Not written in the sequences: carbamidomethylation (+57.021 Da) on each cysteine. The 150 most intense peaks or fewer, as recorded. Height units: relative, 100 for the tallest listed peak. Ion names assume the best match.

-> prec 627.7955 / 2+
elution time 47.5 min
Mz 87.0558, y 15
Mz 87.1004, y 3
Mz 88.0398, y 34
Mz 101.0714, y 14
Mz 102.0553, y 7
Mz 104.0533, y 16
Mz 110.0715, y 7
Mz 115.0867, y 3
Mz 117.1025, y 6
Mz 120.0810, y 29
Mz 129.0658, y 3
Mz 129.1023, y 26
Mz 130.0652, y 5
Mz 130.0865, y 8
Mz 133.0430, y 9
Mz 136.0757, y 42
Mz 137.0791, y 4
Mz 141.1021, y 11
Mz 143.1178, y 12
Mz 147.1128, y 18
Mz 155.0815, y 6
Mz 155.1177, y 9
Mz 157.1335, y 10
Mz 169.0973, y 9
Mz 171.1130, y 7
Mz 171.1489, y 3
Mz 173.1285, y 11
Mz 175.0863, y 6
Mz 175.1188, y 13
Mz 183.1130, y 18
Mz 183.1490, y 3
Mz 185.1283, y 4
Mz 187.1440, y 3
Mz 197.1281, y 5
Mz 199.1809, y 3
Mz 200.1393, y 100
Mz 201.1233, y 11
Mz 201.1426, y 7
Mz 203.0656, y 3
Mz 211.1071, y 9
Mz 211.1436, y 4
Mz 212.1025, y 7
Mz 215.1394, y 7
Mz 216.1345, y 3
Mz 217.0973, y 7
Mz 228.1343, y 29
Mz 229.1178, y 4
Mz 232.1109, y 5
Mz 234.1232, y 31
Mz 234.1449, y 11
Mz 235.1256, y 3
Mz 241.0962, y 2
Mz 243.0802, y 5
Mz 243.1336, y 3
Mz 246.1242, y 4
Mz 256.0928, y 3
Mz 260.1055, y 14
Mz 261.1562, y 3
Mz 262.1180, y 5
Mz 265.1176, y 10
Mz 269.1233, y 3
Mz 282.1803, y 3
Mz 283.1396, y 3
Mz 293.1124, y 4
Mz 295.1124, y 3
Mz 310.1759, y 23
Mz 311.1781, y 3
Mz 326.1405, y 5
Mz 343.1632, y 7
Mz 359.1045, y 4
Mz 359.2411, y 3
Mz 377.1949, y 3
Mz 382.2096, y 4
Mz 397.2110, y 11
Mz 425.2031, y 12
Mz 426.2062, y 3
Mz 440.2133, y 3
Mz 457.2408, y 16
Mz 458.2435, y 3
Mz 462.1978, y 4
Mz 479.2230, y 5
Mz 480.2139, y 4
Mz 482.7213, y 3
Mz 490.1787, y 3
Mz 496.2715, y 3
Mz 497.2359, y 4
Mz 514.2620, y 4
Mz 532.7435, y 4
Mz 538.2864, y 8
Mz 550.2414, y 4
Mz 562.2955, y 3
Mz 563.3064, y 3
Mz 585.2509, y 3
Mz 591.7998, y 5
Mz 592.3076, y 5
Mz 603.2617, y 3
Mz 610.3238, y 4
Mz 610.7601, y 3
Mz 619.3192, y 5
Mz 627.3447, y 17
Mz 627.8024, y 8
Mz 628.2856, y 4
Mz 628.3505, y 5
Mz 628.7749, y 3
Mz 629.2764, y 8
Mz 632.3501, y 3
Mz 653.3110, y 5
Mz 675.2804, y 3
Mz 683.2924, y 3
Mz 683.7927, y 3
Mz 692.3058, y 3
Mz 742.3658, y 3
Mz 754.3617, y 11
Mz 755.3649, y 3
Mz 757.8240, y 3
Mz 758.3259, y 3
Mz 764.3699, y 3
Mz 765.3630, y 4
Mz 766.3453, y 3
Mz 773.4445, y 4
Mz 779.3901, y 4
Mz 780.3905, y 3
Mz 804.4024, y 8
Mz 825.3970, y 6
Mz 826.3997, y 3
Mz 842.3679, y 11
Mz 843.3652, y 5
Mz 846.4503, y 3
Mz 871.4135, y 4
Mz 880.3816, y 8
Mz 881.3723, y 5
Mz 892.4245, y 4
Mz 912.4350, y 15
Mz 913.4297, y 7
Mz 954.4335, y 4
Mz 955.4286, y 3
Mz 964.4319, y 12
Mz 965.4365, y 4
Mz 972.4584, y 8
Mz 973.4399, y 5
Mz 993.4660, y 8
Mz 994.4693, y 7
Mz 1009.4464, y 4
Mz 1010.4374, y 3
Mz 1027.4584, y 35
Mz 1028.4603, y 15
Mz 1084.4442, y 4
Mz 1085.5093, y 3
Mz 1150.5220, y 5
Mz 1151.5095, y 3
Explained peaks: 147.1128 y1, 310.1759 y2, 425.2031 y3, 538.2864 y4, 653.3110 y5, 754.3617 y6, 825.3970 y7, 912.4350 y8, 1027.4584 y9, 228.1343 b2, 343.1632 b3, 129.1023 y1-H2O, 130.0865 y1-NH3, 1009.4464 y9-H2O, 1010.4374 y9-NH3, 211.1071 b2-NH3, 585.2509 b6-NH3, 87.0558 a1, 200.1393 a2, 88.0398 imm. D, 136.0757 imm. Y, 137.0791 imm. Y isotope, 201.1426 a2 isotope, 311.1781 y2 isotope, 426.2062 y3 isotope, 755.3649 y6 isotope, 826.3997 y7 isotope, 1028.4603 y9 isotope
Match: NLDSATDIDYK
Certainty: 99%
Mods: none; Monoisotopic mass: 1253.5776 Da; Precursor error: -0.9 ppm; Explained intensity: 38%; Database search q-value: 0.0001; Species: Giardia intestinalis; Order not shown by the fragments: N1-L2

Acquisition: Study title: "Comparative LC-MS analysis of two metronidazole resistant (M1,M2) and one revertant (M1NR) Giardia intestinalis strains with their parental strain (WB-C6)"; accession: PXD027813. The sample was prepared from Giardia lamblia ATCC 50803. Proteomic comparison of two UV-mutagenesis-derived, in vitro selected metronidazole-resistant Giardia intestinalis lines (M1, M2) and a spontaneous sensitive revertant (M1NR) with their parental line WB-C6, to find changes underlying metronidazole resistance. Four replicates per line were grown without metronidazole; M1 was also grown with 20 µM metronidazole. The sample: material: trophozoite cells; medium: TYI-S-33; strain: WB-C6; genotype: parental, metronidazole sensitive. Enzyme: trypsin. Spectra were acquired by HCD fragmentation; the instrument was Q Exactive Plus.